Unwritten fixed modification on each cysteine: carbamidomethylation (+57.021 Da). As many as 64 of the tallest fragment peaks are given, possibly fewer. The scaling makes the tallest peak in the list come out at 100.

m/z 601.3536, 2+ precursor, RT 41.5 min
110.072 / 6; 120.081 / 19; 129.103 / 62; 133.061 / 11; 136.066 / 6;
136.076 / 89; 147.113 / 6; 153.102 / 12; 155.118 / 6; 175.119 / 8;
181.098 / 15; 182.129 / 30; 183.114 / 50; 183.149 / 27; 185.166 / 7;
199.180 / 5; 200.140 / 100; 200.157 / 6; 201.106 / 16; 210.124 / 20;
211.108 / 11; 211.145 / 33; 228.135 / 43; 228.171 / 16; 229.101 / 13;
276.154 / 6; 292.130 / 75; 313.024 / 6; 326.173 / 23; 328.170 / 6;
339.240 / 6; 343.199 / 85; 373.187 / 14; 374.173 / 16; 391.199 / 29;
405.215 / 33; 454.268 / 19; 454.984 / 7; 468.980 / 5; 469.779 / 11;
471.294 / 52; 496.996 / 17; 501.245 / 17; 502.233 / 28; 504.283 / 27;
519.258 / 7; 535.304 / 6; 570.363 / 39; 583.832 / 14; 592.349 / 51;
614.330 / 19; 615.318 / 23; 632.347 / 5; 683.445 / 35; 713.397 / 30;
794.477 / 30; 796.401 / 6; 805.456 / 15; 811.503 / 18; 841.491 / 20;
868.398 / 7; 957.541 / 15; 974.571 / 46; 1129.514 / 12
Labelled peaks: 133.061 = y1, 343.199 = y3, 471.294 = y4, 570.363 = y5, 683.445 = y6, 811.503 = y7, 974.571 = y8, 228.135 = b2, 391.199 = b3, 519.258 = b4, 632.347 = b5, 326.173 = y3-NH3, 454.268 = y4-NH3, 794.477 = y7-NH3, 957.541 = y8-NH3, 210.124 = b2-H2O, 211.108 = b2-NH3, 373.187 = b3-H2O, 374.173 = b3-NH3, 501.245 = b4-H2O, 502.233 = b4-NH3, 614.330 = b5-H2O, 615.318 = b5-NH3, 713.397 = b6-H2O, 841.491 = b7-H2O, 469.779 = b8-H2O^2, 200.140 = a2, 592.349 = p-H2O^2, 183.149 = internal-PL-CO, 211.145 = internal-PL, 228.171 = internal-VK, 292.130 = internal-YQ, 339.240 = internal-KPL, 405.215 = internal-YQI, 504.283 = internal-VYQI, 136.076 = imm(Y)
Likeliest peptide: QVYQIVKPLN [99%]
Mods: none
Chemical formula: C56H92N14O15
Monoisotopic mass: 1200.6867 Da
Precursor mass error: +5.0 ppm
Intensity explained: 75%
Cleavages seen: 7 of 9
From protein: N-acetylneuraminate-9-phosphate synthase (NANS, Q9NR45)
Species: Homo sapiens
Observed mass: 1200.693 Da
Order taken from the database: Q1-V2, P8-L9

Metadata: The sample is from Homo sapiens. The spectra were recorded with HCD fragmentation.